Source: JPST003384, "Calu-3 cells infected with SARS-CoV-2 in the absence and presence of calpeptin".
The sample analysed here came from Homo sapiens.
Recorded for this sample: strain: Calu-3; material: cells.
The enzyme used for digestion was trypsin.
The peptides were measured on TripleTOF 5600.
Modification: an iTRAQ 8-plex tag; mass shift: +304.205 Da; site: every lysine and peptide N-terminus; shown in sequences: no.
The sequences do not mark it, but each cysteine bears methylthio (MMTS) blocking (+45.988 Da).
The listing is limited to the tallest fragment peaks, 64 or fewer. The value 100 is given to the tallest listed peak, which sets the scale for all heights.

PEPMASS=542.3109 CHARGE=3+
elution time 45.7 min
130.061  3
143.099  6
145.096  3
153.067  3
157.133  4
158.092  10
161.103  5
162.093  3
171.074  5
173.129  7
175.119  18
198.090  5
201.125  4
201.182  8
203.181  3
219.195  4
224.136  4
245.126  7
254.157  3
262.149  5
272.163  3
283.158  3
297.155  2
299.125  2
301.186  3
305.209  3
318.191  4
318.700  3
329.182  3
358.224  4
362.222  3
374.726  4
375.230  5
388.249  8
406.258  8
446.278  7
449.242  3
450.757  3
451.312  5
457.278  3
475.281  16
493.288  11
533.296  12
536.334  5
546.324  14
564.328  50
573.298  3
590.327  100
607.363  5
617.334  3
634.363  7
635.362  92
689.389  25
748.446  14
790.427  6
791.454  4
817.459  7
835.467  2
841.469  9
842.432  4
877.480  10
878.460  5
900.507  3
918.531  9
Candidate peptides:
  TSAALSTVGSAISR - 99%
Modifications: only the fixed ones
Mass error: +0.6 ppm
Bonds covered: 13 of 13
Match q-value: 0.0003
Protein's organism: Homo sapiens
Neutral mass: 1623.911 Da
Identified fragments: 175.119 is y1+, 262.149 is y2+, 375.230 is y3+, 446.278 is y4+, 533.296 is y5+, 590.327 is y6+, 689.389 is y7+, 790.427 is y8+, 877.480 is y9+, 406.258 is b1+, 493.288 is b2+, 564.328 is b3+, 635.362 is b4+, 748.446 is b5+, 835.467 is b6+, 158.092 is y1-NH3+, 245.126 is y2-NH3+, 573.298 is y6-NH3+, 475.281 is b2-H2O+, 546.324 is b3-H2O+, 817.459 is b6-H2O+, 918.531 is b7-H2O+, 536.334 is a3+, 607.363 is a4+, 329.182 is int. GSAI, 305.209 is cleaved tag